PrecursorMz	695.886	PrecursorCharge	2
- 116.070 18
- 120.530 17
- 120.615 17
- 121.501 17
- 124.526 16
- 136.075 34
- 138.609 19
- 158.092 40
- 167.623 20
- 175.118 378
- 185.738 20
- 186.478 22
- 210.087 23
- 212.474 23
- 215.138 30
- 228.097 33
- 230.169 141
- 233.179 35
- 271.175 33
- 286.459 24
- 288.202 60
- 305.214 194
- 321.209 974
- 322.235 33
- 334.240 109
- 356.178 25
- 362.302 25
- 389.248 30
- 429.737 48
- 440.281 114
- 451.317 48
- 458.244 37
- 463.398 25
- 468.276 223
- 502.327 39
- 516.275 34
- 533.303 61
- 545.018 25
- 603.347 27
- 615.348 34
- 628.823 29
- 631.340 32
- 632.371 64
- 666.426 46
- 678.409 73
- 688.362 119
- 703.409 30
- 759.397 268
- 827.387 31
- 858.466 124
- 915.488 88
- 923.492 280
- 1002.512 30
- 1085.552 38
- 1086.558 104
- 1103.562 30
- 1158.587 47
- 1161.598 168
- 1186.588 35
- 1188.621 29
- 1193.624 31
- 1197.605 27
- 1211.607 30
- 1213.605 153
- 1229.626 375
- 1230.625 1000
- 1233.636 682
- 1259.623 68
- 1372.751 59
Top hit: [TMTpro]-YYGAVGSTLR (99%)
Formula: C57[13C]7H100N14[15N]2O18
Matched intensity: 33%
Backbone bonds with an ion: 9 of 9
Measured neutral mass: 1389.757 Da
Order not shown by the fragments: none
Annotated peaks: Imm-Y 136.075, y1-17 158.092, y1 175.118, y2-17 271.175, y2 288.202, tag ion 305.214, y3 389.248, a1 440.281, b1 468.276, y5-17 516.275, y5 533.303, a2 603.347, y6-17 615.348, b2 631.340, y6 632.371, b3 688.362, y7 703.409, b4 759.397, b5 858.466, b6 915.488, y9 923.492, b7 1002.512, b8-18 1085.552, b8 1103.562

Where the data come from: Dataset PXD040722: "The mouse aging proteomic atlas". The sample analysed here came from Mus musculus. The sample: strain: C57BL/6J; genotype: wild type; mixed in run: ages 6, 15, 24 and 30 months. The digesting enzyme was trypsin. What were the spectra measured on? Orbitrap Fusion Lumos.